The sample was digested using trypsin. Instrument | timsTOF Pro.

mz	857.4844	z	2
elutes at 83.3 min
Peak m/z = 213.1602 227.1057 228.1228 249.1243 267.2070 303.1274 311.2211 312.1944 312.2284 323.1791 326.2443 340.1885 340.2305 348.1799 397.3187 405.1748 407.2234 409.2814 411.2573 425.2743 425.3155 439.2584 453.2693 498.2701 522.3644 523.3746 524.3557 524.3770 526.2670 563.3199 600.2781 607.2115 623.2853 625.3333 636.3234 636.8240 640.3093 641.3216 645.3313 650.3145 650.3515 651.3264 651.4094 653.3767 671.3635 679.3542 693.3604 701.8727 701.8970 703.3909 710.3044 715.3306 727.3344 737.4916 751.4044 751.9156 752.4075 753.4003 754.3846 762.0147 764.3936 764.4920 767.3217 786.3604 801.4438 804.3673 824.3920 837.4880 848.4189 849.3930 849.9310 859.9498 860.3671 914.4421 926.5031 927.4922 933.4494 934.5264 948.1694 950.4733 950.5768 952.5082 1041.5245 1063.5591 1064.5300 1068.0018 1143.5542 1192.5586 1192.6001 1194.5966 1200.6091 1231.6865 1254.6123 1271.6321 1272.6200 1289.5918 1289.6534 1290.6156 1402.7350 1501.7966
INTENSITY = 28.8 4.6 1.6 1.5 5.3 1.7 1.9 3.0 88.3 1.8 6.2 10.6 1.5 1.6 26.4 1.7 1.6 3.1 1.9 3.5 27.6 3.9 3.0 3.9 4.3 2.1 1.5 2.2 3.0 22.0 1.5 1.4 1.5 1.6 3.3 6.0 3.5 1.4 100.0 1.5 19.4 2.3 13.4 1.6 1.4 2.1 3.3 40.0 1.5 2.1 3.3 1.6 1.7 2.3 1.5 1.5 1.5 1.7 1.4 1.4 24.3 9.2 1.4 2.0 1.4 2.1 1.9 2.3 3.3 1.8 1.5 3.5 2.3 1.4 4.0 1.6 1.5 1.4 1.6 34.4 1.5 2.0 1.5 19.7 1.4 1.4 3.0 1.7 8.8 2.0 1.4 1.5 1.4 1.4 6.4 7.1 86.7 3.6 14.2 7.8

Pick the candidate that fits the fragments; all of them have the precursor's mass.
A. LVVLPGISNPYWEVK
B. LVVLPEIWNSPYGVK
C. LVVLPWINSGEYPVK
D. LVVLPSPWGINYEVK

The answer is B. How many b and y ions does each candidate match? 11 for A, 19 for B, 11 for C and 11 for D.

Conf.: high, 99%
Fragment ions: 213.1602 (b2), 312.2284 (b3), 340.1885 (int(LPE)), 397.3187 (a4), 405.1748 (int(SPYG)), 409.2814 (int(VVLP)), 425.3155 (b4), 439.2584 (int(VLPE)), 453.2693 (int(LPEI)), 522.3644 (b5), 526.2670 (int(PEIW)), 563.3199 (y5), 636.3234 (y11-H2O²⁺), 640.3093 (int(PEIWN)), 645.3313 (y11²⁺), 650.3515 (y6), 651.4094 (b6), 693.3604 (y12-NH3²⁺), 701.8727 (y12²⁺), 751.4044 (y13²⁺), 764.3936 (y7), 764.4920 (b7), 933.4494 (y8-NH3), 950.4733 (y8), 950.5768 (b8), 1063.5591 (y9), 1192.6001 (y10), 1271.6321 (y11-H2O), 1272.6200 (y11-NH3), 1289.6534 (y11), 1402.7350 (y12), 1501.7966 (y13)